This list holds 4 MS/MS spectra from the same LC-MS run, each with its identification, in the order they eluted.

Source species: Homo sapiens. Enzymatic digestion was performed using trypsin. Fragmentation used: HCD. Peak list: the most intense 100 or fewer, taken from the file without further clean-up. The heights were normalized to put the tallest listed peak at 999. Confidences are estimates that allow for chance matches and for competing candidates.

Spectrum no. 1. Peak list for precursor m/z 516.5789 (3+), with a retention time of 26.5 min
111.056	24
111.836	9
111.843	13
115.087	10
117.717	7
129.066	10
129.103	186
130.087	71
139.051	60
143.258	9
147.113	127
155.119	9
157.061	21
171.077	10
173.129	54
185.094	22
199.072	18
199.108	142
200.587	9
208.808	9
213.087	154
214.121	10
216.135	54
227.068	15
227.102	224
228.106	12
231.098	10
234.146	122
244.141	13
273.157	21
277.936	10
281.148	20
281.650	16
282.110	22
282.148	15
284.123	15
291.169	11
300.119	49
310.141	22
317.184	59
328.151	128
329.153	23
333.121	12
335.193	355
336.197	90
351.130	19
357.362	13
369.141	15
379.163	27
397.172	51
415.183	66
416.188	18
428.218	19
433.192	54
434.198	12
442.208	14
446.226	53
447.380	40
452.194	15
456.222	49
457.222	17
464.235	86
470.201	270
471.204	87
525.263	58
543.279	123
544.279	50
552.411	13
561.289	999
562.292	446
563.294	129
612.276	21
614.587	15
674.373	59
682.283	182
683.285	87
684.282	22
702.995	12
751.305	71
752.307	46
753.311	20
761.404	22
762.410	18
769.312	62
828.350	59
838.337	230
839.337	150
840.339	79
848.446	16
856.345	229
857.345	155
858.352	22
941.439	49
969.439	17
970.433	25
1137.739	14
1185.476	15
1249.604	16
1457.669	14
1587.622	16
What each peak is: y1-H2O at 129.103; y1-NH3 at 130.087; y1 at 147.113; int. PD-CO at 185.094; int. PE-CO at 199.108; int. PD at 213.087; y2-H2O at 216.135; b2-H2O at 227.068; int. PE at 227.102; int. PE isotope at 228.106; int. ET at 231.098; y2 at 234.146; int. SR at 244.141; y5++ at 281.148; int. PDS-H2O at 282.110; int. PDS at 300.119; int. PET-H2O at 310.141; y3-H2O at 317.184; int. PET at 328.151; int. PET isotope at 329.153; y3 at 335.193; y3 isotope at 336.197; int. PETS at 415.183; int. PETS isotope at 416.188; y4-H2O at 446.226; int. N[+0.9840]SRP at 456.222; int. N[+0.9840]SRP isotope at 457.222; y4 at 464.235; b4-H2O at 470.201; b4-H2O isotope at 471.204; y5-H2O at 543.279; y5-H2O isotope at 544.279; y5 at 561.289; y5 isotope at 562.292; y5 2nd isotope at 563.294; y6 at 674.373; b6-H2O at 682.283; b6-H2O isotope at 683.285; y7 at 761.404; y7 isotope at 762.410; b7-H2O at 769.312; y8 at 848.446; b8-H2O at 856.345; b8-H2O isotope at 857.345; b8-H2O 2nd isotope at 858.352; b9-H2O at 969.439
Possible identities: {"EN[+0.9840]SRPDSSLPETSK": "very strong, 99%"}
Modifications: deamidation on N2 | Molecular formula: C62H102N18O28 | Monoisotopic mass: 1546.7111 Da | Precursor mass error: +2.4 ppm | Bonds covered: 8 of 13 | Protein's organism: Homo sapiens

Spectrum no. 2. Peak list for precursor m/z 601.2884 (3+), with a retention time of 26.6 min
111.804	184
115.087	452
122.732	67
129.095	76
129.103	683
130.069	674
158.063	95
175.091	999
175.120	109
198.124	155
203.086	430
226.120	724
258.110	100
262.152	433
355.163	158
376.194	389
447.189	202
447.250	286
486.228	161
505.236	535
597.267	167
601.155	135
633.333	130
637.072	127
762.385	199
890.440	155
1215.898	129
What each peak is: a2 at 175.091; y1 at 175.120; int. PQ-CO at 198.124; b2 at 203.086; int. PQ at 226.120; int. QE at 258.110; y2 at 262.152; int. PQE at 355.163; y3 at 376.194; y4 at 505.236; int. PQENQ at 597.267; y5 at 633.333; y6 at 762.385; y7 at 890.440
Possible identities: {"MAPQENQLQEKENSR": "very strong, 99%"}
Modifications: none | Molecular formula: C72H120N24O28S | Monoisotopic mass: 1800.8425 Da | Precursor mass error: +0.5 ppm | Bonds covered: 8 of 14 | Protein's organism: Homo sapiens

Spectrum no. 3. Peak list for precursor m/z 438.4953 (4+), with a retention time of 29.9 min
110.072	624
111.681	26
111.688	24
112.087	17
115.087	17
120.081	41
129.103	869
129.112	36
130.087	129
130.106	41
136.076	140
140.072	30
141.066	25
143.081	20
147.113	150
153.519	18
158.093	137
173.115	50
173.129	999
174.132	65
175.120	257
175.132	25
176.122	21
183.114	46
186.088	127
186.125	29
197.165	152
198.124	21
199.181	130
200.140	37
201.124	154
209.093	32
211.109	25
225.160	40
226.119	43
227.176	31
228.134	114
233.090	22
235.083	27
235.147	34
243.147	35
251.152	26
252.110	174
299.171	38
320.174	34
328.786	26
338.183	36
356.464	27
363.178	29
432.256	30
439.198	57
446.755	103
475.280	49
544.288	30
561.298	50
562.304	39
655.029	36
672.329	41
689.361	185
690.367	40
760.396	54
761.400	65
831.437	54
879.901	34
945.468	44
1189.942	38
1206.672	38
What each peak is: imm(H) at 110.072; imm(R-NH3) at 112.087; int. AA-CO at 115.087; y1-H2O at 129.103; y1-NH3 at 130.087; y1-H2O isotope at 130.106; int. AA at 143.081; y1 at 147.113; int. NA-CO at 158.093; a2 at 173.129; a2 isotope at 174.132; b2-H2O at 183.114; int. NA at 186.088; int. LL-CO at 199.181; int. LN-CO at 200.140; b2 at 201.124; int. LL at 227.176; int. LN at 228.134; int. NK at 243.147; int. LH at 251.152; int. HN at 252.110; int. LNA at 299.171; b3-H2O at 320.174; b3 at 338.183; y3 at 432.256; y4 at 561.298; y5-NH3 at 672.329; y5 at 689.361; y5 isotope at 690.367; y6 at 760.396; y7 at 831.437; y8 at 945.468
Possible identities: {"SLHNKLLNAAQEREK": "very strong, 99%"}
Modifications: none | Molecular formula: C74H127N25O24 | Monoisotopic mass: 1749.9486 Da | Precursor mass error: +2.0 ppm | Bonds covered: 9 of 14 | Protein's organism: Homo sapiens

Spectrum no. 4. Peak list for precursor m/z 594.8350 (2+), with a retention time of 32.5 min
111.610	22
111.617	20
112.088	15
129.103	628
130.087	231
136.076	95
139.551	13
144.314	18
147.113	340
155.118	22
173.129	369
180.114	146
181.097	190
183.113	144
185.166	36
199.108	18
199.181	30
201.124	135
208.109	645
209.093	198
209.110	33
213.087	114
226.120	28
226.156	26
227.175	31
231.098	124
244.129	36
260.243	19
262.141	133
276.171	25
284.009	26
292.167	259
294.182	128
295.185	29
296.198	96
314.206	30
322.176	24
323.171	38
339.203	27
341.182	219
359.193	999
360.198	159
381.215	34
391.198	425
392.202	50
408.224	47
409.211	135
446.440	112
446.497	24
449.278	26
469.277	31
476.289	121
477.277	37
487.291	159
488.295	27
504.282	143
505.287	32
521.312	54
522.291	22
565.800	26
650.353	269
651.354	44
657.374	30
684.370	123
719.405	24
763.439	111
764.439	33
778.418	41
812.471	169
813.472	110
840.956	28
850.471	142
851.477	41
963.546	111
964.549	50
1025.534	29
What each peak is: y1-H2O at 129.103; y1-NH3 at 130.087; imm(Y) at 136.076; y1 at 147.113; int. LS-CO at 173.129; int. LS-H2O at 183.113; int. LS at 201.124; b2-H2O at 208.109; b2-NH3 at 209.093; b2-H2O isotope at 209.110; int. PD at 213.087; b2 at 226.120; int. KP at 226.156; y2-H2O at 244.129; y2 at 262.141; int. YK at 292.167; int. LSI-H2O at 296.198; int. LSI at 314.206; b3-NH3 at 322.176; b3 at 339.203; y3-H2O at 341.182; y3 at 359.193; y3 isotope at 360.198; b4-H2O at 408.224; b4-NH3 at 409.211; y4-H2O at 469.277; y4 at 487.291; y4 isotope at 488.295; b5-H2O at 521.312; b5-NH3 at 522.291; y5 at 650.353; y5 isotope at 651.354; b6-H2O at 684.370; y6 at 763.439; y6 isotope at 764.439; b7-H2O at 812.471; b7-H2O isotope at 813.472; y7 at 850.471; y7 isotope at 851.477; y8 at 963.546; y8 isotope at 964.549; b9-NH3 at 1025.534
Possible identities: {"QPLSIYKPDK": "very strong, 99%"}
Modifications: none | Molecular formula: C55H89N13O16 | Monoisotopic mass: 1187.6550 Da | Precursor mass error: +0.4 ppm | Bonds covered: 8 of 9 | Protein's organism: Homo sapiens